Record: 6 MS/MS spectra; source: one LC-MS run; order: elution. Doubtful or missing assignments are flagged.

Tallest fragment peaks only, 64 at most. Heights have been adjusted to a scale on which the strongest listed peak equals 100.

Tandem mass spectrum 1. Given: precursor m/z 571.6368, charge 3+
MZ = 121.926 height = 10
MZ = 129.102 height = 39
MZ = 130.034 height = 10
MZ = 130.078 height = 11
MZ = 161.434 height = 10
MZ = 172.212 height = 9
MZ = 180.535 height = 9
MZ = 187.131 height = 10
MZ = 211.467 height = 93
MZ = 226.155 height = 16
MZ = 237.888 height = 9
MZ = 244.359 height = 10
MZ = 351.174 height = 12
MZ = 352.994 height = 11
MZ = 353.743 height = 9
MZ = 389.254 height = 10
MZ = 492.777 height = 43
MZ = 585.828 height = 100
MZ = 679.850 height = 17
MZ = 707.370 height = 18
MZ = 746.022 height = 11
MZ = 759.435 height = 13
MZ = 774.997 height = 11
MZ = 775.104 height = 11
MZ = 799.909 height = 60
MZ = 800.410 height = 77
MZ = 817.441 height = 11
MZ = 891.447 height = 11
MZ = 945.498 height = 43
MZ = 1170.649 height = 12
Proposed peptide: IGQGADPKGEEIQTLR selected as M+1, probability 90%
Molecular formula: C72H122N22O26; Backbone bonds with an ion: 6 of 15; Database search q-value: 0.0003; Taxon: Synechocystis sp.; Neutral mass: 1711.889 Da (M+1 peak)
Ion assignments: 389.254 y3 | 759.435 y6 | 945.498 y8 | 1170.649 y10 | 585.828 y10++ | 707.370 y13++ | 799.909 y15++ | 800.410 y15++ iso1

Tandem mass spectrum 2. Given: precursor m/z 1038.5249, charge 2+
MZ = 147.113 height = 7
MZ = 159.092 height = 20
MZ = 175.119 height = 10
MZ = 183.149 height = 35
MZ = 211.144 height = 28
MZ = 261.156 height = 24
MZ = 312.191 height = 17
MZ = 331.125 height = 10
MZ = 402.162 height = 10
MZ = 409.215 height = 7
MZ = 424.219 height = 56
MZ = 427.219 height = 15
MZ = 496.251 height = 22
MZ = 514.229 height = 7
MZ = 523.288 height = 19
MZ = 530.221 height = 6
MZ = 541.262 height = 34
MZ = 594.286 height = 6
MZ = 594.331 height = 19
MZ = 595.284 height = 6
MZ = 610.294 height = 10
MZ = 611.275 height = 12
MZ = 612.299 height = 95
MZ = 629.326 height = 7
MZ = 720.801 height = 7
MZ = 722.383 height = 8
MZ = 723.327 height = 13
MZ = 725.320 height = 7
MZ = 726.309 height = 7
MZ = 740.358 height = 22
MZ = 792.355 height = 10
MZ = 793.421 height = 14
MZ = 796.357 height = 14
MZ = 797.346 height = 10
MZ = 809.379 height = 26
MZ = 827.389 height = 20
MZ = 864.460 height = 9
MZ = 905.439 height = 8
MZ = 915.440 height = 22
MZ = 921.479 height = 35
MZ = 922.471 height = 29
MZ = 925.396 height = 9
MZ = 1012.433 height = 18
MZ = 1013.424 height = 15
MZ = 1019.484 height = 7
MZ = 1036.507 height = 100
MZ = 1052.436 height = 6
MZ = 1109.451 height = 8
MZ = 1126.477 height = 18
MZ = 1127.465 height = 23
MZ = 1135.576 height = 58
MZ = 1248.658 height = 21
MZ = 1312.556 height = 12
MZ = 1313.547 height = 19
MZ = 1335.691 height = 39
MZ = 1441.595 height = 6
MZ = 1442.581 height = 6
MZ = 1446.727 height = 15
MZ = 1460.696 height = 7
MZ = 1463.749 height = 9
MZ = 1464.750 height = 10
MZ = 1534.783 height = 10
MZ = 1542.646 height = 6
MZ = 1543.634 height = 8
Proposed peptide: EGAQILDVN(+0.98)VDYVGRDGVR, probability 40%; or EGAQILDVNVDYVGRDGVR selected as M+1, probability 5%; or another sequence or form, probability 55%
Neutral mass: 2075.035 Da
Ion assignments for the first candidate: 175.119 y1 | 921.479 y8 | 1036.507 y9 | 1135.576 y10 | 1019.484 y9-NH3 | 594.331 b6-H2O

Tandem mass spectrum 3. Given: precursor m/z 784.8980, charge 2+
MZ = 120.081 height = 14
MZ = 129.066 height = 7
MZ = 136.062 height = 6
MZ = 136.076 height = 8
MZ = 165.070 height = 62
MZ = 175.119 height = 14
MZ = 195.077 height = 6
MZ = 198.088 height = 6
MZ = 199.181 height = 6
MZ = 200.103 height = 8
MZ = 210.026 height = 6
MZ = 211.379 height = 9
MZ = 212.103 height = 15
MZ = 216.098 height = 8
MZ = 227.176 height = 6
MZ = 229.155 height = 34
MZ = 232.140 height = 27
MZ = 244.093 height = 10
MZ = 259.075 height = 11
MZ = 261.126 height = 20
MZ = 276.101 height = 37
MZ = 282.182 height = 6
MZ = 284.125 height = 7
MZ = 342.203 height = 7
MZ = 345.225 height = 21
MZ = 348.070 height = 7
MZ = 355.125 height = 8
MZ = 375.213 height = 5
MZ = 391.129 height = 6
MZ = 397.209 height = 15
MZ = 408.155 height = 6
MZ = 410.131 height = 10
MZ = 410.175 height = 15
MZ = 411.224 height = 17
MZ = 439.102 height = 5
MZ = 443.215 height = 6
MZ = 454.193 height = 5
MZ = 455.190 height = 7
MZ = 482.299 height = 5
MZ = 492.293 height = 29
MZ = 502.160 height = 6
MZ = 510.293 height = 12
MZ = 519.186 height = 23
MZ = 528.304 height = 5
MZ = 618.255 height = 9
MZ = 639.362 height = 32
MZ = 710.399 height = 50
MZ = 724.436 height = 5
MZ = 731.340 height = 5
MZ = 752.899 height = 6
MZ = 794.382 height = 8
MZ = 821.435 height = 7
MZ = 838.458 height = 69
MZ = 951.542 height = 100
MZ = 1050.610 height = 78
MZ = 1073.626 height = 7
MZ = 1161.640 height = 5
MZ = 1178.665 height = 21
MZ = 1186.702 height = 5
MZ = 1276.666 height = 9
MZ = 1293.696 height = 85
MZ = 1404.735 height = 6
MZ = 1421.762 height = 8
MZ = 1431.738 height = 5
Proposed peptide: M(+15.99)QN(+0.98)QVLQAFFLGR, probability 99%
Molecular formula: C70H109N19O20S; Error: -0.2 ppm; Backbone bonds with an ion: 12 of 12; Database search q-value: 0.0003; Taxon: Synechocystis sp.; Neutral mass: 1567.781 Da
Ion assignments: 175.119 y1 | 232.140 y2 | 345.225 y3 | 492.293 y4 | 639.362 y5 | 710.399 y6 | 838.458 y7 | 951.542 y8 | 1050.610 y9 | 1178.665 y10 | 1293.696 y11 | 1421.762 y12 | 276.101 b2 | 391.129 b3 | 519.186 b4 | 618.255 b5 | 731.340 b6 | 821.435 y7-NH3 | 411.224 y7-NH3++ | 1161.640 y10-NH3 | 1276.666 y11-NH3 | 1404.735 y12-NH3 | 212.103 b2-CH4SO | 259.075 b2-NH3 | 455.190 b4-CH4SO | 502.160 b4-NH3 | 752.899 parent-CH4SO++ | 200.103 int. QA | 216.098 int. QN(+0.98)-CO | 244.093 int. QN(+0.98) | 120.081 F immonium

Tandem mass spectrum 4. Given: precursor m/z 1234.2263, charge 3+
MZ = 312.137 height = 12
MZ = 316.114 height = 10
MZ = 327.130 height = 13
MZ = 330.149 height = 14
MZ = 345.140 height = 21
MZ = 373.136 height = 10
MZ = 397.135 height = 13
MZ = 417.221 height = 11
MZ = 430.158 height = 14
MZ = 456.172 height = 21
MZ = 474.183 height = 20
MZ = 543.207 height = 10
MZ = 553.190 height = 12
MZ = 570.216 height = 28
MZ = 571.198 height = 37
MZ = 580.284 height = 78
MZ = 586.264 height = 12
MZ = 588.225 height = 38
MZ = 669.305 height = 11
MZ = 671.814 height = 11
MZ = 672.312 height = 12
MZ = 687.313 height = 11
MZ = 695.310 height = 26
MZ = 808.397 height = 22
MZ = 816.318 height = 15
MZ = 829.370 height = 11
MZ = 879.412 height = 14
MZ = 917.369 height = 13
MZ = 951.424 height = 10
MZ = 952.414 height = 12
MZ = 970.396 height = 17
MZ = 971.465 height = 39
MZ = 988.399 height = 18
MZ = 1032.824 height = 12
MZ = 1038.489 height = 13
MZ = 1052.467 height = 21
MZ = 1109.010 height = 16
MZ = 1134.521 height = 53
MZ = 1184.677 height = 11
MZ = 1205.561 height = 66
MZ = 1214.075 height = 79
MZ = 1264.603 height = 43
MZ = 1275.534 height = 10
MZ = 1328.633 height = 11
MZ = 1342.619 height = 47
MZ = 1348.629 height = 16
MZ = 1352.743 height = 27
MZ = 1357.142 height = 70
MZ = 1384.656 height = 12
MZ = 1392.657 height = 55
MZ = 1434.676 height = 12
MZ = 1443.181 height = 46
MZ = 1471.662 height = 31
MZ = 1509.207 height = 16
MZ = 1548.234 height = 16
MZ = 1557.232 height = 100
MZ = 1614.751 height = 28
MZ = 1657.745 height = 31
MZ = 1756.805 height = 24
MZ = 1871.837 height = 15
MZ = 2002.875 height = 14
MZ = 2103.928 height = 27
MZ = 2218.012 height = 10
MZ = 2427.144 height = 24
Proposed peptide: TGN(+0.98)AENPMTAGQTPLLTMDVWEHAYYLDYQNR, probability 95%
Molecular formula: C162H238N42O54S2; Error: -1.1 ppm; Backbone bonds with an ion: 24 of 31; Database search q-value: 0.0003; Taxon: Synechocystis sp.; Neutral mass: 3699.657 Da
Ion assignments: 417.221 y3 | 580.284 y4 | 695.310 y5 | 808.397 y6 | 971.465 y7 | 1134.521 y8 | 1205.561 y9 | 1342.619 y10 | 671.814 y10++ | 1471.662 y11 | 1657.745 y12 | 829.370 y12++ | 1756.805 y13 | 1871.837 y14 | 2002.875 y15 | 2103.928 y16 | 1052.467 y16++ | 1109.010 y17++ | 2427.144 y19 | 1214.075 y19++ | 1264.603 y20++ | 1328.633 y21++ | 1357.142 y22++ | 1392.657 y23++ | 1443.181 y24++ | 1557.232 y26++ | 345.140 b4 | 474.183 b5 | 588.225 b6 | 816.318 b8 | 917.369 b9 | 988.399 b10 | 1348.629 y22-NH3++ | 1434.676 y24-NH3++ | 1548.234 y26-H2O++ | 327.130 b4-H2O | 456.172 b5-H2O | 570.216 b6-H2O | 571.198 b6-NH3 | 970.396 b10-H2O | 312.137 int. PMT-H2O | 316.114 int. N(+0.98)AE | 330.149 int. PMT | 373.136 int. GN(+0.98)AE | 430.158 int. N(+0.98)AEN | 586.264 int. PMTAGQ | 672.312 y10++ iso1

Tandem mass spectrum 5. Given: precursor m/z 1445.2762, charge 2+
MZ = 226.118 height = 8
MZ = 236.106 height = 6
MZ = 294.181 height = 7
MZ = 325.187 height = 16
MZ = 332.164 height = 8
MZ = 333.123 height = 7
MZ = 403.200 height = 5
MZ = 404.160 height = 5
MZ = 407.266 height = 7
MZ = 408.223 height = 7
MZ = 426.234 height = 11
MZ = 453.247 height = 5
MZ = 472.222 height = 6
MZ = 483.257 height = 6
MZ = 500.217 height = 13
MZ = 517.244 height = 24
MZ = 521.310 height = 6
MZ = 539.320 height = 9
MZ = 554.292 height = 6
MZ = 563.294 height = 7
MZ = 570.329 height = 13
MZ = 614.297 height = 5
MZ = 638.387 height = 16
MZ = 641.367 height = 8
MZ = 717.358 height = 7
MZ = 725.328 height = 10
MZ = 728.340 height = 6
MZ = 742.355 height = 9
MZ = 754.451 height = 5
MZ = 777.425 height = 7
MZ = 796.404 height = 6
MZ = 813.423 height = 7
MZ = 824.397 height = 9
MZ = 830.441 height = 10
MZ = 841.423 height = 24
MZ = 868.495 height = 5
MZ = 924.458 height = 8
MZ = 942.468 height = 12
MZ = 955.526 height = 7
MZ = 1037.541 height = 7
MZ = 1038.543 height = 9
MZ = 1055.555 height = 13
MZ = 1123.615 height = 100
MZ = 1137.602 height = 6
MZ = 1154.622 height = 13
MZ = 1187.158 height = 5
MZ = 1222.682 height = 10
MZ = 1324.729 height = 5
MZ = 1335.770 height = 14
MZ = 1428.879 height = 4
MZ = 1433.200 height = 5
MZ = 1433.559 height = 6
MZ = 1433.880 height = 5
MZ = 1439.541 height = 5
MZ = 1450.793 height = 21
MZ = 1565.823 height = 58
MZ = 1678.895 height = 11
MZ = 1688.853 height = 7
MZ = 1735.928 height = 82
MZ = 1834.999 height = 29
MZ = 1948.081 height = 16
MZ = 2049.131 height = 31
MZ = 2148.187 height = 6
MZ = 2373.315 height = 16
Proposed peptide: IAM(+15.99)ANPQVTLVGIN(+0.98)DLVPASNLAYLFK, probability 99%
Molecular formula: C132H213N31O39S; Error: +0.7 ppm; Backbone bonds with an ion: 22 of 26; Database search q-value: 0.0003; Taxon: Synechocystis sp.; Neutral mass: 2888.538 Da
Ion assignments: 294.181 y2 | 407.266 y3 | 570.329 y4 | 641.367 y5 | 754.451 y6 | 868.495 y7 | 955.526 y8 | 1123.615 y10 | 1222.682 y11 | 1335.770 y12 | 1450.793 y13 | 1565.823 y14 | 1678.895 y15 | 1735.928 y16 | 1834.999 y17 | 1948.081 y18 | 2049.131 y19 | 2148.187 y20 | 2373.315 y22 | 1187.158 y22++ | 332.164 b3 | 403.200 b4 | 517.244 b5 | 614.297 b6 | 742.355 b7 | 841.423 b8 | 942.468 b9 | 1055.555 b10 | 1154.622 b11 | 1324.729 b13 | 453.247 b5-CH4SO | 500.217 b5-NH3 | 725.328 b7-NH3 | 777.425 b8-CH4SO | 824.397 b8-NH3 | 924.458 b9-H2O | 1037.541 b10-H2O | 1137.602 b11-NH3 | 226.118 int. PQ | 325.187 int. PQV | 333.123 int. M(+15.99)AN | 404.160 int. AM(+15.99)AN | 426.234 int. PQVT | 483.257 int. PASNL | 539.320 int. PQVTL | 554.292 int. PASNLA | 638.387 int. PQVTLV | 1038.543 b10-H2O iso1

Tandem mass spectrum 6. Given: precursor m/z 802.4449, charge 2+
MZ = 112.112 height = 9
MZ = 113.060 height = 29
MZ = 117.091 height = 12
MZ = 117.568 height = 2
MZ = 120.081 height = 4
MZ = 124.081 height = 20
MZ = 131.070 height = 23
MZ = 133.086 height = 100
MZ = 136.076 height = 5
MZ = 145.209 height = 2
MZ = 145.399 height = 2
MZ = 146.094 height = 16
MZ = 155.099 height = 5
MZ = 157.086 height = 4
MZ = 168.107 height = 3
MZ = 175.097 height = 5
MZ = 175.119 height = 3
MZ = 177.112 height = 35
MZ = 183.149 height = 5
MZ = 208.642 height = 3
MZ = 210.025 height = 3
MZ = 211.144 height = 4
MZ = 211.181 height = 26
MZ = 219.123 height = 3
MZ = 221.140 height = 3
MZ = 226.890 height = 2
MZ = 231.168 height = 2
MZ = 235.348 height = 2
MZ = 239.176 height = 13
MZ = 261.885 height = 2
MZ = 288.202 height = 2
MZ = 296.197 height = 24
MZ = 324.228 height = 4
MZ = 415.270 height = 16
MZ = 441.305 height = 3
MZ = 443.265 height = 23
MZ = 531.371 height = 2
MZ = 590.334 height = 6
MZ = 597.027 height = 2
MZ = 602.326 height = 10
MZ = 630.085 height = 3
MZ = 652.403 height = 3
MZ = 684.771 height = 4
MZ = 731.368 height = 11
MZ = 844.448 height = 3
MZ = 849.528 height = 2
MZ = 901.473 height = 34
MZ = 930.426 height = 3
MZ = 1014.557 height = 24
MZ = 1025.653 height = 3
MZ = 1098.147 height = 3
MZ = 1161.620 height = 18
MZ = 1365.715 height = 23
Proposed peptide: (+26.02)-VLGFFLGIEGQELR, probability 85%; or another sequence or form, probability 15%
Error: -1.1 ppm; Backbone bonds with an ion: 10 of 13; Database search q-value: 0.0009; Taxon: Synechocystis sp.; Neutral mass: 1602.875 Da
Ion assignments: 175.119 y1 | 288.202 y2 | 602.326 y5 | 731.368 y6 | 844.448 y7 | 901.473 y8 | 1014.557 y9 | 1161.620 y10 | 1365.715 y12 | 239.176 b2 | 296.197 b3 | 443.265 b4 | 590.334 b5 | 211.181 a2 | 415.270 a4 | 120.081 F immonium

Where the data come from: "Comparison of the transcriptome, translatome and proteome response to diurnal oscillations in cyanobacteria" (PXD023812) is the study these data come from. The sample is from Synechocystis sp. PCC 6803 substr. GT-I. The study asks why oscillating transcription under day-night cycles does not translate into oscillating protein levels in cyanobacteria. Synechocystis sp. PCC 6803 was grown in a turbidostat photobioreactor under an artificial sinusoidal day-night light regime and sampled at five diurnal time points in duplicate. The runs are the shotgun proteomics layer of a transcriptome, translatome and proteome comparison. Conditions of this sample: strain: PCC 6803 substrain GT-I; material: cells; medium: BG-11; setting: turbidostat photobioreactor, artificial day-night light regime, 7% CO2. The digesting enzyme was trypsin. How were the spectra acquired? On Q Exactive HF, using HCD.